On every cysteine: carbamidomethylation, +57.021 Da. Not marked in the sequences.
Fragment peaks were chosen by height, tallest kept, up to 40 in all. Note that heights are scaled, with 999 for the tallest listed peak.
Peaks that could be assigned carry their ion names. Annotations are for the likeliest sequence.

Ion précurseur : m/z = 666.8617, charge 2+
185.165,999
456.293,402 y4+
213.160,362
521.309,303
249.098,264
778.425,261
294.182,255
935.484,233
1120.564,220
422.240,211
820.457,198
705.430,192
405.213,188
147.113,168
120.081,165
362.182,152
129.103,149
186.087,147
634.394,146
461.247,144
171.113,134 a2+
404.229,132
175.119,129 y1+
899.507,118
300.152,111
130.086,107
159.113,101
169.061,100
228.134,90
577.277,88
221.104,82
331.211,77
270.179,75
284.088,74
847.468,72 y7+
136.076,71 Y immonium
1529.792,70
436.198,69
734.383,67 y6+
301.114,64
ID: TPSSLLYDPALR - fairly confident
PTMs: none; Formula: C60H97N15O19; Precursor mass error: +0.2 ppm; Cleavages seen: 4 of 11; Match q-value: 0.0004; Observed mass: 1331.709 Da; Residues the ladder does not order: T1-L5, Y7-D8, P9-L11

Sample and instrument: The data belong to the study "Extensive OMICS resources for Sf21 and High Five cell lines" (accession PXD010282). The study's record names Spodoptera frugiperda and Trichoplusia ni. Experimental condition: strain: Sf21; material: cells; extract: tryptic peptides, high pH reversed-phase prefractionated; method: MaxQuant Andromeda peak list, HCD FTMS. Protease for the digest: trypsin. The peak lists were processed by MaxQuant, which moves fragments of known charge to their 1+ m/z.